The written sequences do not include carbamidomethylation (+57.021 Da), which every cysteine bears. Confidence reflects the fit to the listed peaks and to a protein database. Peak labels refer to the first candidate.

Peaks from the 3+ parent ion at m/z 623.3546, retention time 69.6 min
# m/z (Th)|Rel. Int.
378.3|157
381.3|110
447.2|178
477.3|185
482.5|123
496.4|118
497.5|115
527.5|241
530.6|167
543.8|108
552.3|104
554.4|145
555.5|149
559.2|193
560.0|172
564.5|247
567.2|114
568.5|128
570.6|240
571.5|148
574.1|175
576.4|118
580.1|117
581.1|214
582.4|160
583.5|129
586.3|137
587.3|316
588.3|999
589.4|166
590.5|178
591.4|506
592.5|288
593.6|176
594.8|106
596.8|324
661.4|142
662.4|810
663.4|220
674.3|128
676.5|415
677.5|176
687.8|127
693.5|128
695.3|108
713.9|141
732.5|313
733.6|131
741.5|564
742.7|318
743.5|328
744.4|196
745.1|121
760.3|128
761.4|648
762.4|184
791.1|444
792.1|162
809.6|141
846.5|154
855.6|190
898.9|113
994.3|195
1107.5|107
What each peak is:
  378.3 y3+
  477.3 y4+
  591.4 y5+
  662.4 y6+
  761.4 y7+
  381.3 y7++
  741.5 y13++
  791.1 y14++
  855.6 y15++
  898.9 y16++
  1107.5 b10+
  554.4 b10++
  663.4 y6+ isotope
  762.4 y7+ isotope
First choice: ASEVEVK(+8.01)NEIVANVGK(+8.01)R(+10.01) (99%)
Elemental formula: C60[13C]18H136N16[15N]8O27; Monoisotopic mass: 1867.0373 Da; Error: +2.5 ppm; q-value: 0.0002; Protein: Leucine-rich repeat flightless-interacting protein 1 (LRRFIP1, Q32MZ4); Protein's organism: Homo sapiens; Order not shown by the fragments: E5-I10, G15-R17

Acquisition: Organism(s): Homo sapiens. The study identifies interaction partners of the retromer-associated sorting nexin SNX3 in human cells to understand how SNX3-retromer sorts the Wnt chaperone Wntless. GFP, GFP-SNX3 and GFP-SNX12 expressing RPE-1 cells were SILAC-labelled, immunoisolated with GFP traps, pooled and analysed together in one multiplexed LC-MS/MS dataset. Experimental condition: strain: RPE-1; material: cell lysate; extract: GFP nanotrap immunoprecipitation; silac channels: GFP (light), GFP-SNX3 (medium), GFP-SNX12 (heavy). Protein digestion was performed with trypsin. Instrument used: LTQ Orbitrap Velos. Fragmentation used: CID. Fragment masses are of low resolution, good to about 0.5 m/z.